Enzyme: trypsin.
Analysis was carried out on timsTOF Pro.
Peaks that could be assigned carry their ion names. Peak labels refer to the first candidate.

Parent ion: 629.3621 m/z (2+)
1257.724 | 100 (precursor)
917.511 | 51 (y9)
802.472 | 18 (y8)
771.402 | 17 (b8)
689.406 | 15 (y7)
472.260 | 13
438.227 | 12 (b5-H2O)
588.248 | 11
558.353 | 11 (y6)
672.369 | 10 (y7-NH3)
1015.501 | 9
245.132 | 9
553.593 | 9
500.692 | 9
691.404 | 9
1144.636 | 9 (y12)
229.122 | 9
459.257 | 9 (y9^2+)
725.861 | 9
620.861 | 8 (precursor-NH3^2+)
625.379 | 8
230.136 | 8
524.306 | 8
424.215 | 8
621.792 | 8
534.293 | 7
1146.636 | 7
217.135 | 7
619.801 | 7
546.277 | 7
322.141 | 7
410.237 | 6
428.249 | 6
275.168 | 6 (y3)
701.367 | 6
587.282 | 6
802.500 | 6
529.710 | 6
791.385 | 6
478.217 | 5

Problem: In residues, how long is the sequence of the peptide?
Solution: 13 residues.

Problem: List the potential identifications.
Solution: LGGLDIMALVAGK (99%)